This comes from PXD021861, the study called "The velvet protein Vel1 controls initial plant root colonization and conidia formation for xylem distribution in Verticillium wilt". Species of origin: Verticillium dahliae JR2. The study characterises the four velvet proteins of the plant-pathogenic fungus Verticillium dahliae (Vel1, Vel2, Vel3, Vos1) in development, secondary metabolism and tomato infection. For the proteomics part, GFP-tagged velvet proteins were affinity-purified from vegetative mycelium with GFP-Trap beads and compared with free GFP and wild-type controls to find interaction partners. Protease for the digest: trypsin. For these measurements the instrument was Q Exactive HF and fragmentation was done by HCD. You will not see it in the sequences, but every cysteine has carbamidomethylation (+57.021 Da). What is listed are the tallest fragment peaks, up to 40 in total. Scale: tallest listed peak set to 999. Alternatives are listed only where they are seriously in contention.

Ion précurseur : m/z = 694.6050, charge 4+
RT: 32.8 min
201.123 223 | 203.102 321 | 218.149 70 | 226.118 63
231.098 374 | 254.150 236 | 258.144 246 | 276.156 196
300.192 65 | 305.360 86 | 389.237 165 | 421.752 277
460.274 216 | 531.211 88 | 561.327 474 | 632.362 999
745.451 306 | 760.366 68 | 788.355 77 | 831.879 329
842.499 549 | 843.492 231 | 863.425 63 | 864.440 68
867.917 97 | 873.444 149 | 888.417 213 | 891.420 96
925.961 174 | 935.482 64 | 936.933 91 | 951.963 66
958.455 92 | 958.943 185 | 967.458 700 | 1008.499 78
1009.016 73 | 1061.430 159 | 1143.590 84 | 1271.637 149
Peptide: ASLSSSQVLHQQHTGAGEDPLATALEK
Posterior probability: 90%
Mods: none
Precursor error: +2.7 ppm
Explained intensity: 63%
Bond coverage: 11 of 26
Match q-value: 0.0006
Order taken from the database: A1-V8, H10-T14, G15-A16, G17-D19, E26-K27
Interpreted peaks:
y2	276.16
y3	389.24
y4	460.27
y5	561.33
y6	632.36
y7	745.45
y8	842.50
y8^2+	421.75
y11	1143.59
y13	1271.64
y18^2+	951.96
y19^2+	1008.50
b19^2+	967.46
y2-H2O	258.14
b3-H2O	254.15
b19-H2O^2+	958.46
b19-NH3^2+	958.94
int. SL	201.12